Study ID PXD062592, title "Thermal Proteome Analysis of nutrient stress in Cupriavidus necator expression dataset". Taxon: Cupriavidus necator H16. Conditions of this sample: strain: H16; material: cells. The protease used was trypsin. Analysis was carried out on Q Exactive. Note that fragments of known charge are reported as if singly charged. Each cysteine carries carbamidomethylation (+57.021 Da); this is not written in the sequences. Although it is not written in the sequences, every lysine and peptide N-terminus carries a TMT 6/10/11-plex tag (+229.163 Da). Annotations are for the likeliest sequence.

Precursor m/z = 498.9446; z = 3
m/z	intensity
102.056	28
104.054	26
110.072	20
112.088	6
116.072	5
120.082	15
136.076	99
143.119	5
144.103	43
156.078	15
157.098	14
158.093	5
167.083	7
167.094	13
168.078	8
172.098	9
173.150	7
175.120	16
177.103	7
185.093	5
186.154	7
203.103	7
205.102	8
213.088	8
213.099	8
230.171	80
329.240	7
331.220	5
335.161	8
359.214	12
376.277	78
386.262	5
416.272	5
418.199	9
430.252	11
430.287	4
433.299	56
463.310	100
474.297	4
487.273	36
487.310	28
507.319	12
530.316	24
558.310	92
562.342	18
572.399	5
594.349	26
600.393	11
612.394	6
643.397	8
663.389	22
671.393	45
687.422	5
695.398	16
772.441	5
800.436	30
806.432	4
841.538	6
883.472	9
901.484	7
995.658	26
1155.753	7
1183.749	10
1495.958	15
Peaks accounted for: 102.056 (imm. E) | 104.054 (imm. M) | 230.171 (intact tag) | 331.220 (a1) | 359.214 (b1) | 376.277 (y1) | 430.252 (b2) | 463.310 (y2) | 487.273 (b3) | 530.316 (a4) | 558.310 (b4) | 594.349 (y3) | 643.397 (a5) | 671.393 (b5) | 695.398 (y4) | 772.441 (a6) | 800.436 (b6) | 806.432 (y5-H2O) | 883.472 (b7-H2O) | 901.484 (b7)
Possible peptides:
1. EAGALETMSK: 99%
Elemental formula: C58[13C]8H113N13[15N]2O21S
Theoretical neutral mass: 1493.8165 Da
Mass error: -3.0 ppm
Intensity explained: 51%
Bonds covered: 9 of 9
From protein: Small ribosomal subunit protein uS2 (rpsB, Q0KA16)
Location: 121-130
Observed mass: 1493.812 Da